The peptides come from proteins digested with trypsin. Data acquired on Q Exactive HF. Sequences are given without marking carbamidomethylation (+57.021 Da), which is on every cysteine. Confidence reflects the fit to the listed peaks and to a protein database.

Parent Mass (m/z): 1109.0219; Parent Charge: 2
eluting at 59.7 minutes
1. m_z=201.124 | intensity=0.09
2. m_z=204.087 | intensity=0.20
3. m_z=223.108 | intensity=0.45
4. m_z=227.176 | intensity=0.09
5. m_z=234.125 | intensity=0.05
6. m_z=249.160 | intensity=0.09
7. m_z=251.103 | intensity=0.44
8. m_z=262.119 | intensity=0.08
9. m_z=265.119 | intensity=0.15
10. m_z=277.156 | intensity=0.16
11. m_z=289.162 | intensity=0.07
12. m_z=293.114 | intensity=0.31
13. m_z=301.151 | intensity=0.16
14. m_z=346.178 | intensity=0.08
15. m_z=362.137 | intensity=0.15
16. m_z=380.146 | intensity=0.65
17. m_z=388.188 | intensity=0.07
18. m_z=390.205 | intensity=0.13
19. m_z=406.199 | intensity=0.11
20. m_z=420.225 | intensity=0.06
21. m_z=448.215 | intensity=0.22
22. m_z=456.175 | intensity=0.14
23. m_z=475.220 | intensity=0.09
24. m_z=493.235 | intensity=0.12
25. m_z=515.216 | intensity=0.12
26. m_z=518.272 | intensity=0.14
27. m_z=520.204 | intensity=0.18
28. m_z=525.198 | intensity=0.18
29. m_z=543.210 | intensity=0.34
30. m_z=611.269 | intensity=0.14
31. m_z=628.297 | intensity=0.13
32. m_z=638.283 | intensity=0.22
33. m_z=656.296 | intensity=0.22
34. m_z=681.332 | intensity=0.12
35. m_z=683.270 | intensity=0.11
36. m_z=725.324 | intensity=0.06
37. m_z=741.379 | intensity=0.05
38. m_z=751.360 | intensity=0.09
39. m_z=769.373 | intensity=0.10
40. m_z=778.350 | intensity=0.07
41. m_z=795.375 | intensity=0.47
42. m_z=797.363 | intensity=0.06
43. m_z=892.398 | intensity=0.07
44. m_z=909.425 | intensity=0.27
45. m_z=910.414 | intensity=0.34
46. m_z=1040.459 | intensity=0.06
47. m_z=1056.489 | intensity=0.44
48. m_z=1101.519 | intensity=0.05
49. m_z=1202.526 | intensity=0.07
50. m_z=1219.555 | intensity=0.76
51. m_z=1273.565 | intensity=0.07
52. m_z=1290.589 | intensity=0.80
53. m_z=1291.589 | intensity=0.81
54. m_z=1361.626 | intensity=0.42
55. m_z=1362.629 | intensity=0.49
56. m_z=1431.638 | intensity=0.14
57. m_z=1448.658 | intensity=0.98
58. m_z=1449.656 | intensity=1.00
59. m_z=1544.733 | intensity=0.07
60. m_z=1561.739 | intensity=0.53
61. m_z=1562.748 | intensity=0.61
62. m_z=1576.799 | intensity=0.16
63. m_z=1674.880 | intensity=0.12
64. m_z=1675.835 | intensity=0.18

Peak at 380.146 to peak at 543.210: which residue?
The gap amounts to 163.064; the matching residue is tyrosine (Y) at residue mass 163.063.

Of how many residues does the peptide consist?
Residue count: 18.

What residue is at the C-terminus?
Arginine, symbol R.

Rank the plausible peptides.
SYEYLLSAAYFNNYQTNR
Assignment confidence: 0.99

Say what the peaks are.
289.162 -> y2; 390.205 -> y3; 518.272 -> y4; 681.332 -> y5; 795.375 -> y6; 909.425 -> y7; 1056.489 -> y8; 1219.555 -> y9; 1290.589 -> y10; 1361.626 -> y11; 1448.658 -> y12; 1561.739 -> y13; 251.103 -> b2; 380.146 -> b3; 543.210 -> b4; 656.296 -> b5; 769.373 -> b6; 778.350 -> y6-NH3; 892.398 -> y7-NH3; 1202.526 -> y9-NH3; 1273.565 -> y10-NH3; 1431.638 -> y12-NH3; 1544.733 -> y13-NH3; 362.137 -> b3-H2O; 525.198 -> b4-H2O; 638.283 -> b5-H2O; 751.360 -> b6-H2O; 223.108 -> a2; 515.216 -> a4; 628.297 -> a5; 741.379 -> a6; 201.124 -> internal-LS; 227.176 -> internal-LL; 234.125 -> internal-FN-CO; 249.160 -> internal-YL-CO; 262.119 -> internal-FN; 265.119 -> internal-YE-CO; 277.156 -> internal-YL; 293.114 -> internal-YE; 388.188 -> internal-EYL-H2O; 406.199 -> internal-EYL; 456.175 -> internal-YEY; 1291.589 -> y10 M+1; 1362.629 -> y11 M+1; 1449.656 -> y12 M+1; 1562.748 -> y13 M+1